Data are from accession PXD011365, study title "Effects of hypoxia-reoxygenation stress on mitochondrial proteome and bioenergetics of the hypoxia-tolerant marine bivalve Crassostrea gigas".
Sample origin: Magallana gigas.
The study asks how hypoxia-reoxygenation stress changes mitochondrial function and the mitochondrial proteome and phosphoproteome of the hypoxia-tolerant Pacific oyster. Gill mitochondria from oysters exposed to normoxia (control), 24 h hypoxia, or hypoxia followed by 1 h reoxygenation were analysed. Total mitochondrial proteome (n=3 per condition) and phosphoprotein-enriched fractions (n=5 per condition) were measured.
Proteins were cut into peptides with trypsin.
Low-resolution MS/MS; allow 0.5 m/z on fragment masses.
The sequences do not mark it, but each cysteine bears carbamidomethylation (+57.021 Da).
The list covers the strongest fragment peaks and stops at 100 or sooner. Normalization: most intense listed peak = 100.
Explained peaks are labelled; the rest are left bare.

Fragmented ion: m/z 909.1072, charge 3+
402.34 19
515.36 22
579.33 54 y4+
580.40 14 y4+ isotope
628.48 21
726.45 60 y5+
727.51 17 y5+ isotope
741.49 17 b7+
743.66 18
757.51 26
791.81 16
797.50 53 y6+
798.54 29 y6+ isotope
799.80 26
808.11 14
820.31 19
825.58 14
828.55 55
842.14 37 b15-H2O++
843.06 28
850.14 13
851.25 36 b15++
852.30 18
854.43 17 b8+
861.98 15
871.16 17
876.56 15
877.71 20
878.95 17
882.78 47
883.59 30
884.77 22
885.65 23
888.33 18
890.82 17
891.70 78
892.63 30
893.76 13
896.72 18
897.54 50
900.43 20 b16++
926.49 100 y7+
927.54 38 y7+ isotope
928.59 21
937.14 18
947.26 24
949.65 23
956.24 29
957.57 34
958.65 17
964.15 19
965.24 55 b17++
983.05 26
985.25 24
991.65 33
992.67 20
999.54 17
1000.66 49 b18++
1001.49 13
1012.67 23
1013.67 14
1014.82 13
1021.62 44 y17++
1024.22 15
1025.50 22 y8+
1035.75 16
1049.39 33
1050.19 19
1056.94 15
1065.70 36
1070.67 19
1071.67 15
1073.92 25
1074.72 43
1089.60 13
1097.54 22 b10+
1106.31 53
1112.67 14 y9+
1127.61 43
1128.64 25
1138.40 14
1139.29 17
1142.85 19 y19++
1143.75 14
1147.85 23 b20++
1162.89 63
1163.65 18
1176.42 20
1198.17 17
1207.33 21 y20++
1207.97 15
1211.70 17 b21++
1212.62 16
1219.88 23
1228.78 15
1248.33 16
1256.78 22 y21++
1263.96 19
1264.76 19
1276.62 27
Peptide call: NVVEELGIDKWNTDSVEAFFQER, probability 0.99
Mods: none
Elemental formula: C121H181N31O41
Matched intensity: 31%
Cleavages seen: 15 of 22
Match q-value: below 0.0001
Species: Magallana gigas
Precursor neutral mass: 2724.300 Da
Order not shown by the fragments: N1-V2, E5-L6, D9-K10, W11-D14, E22-R23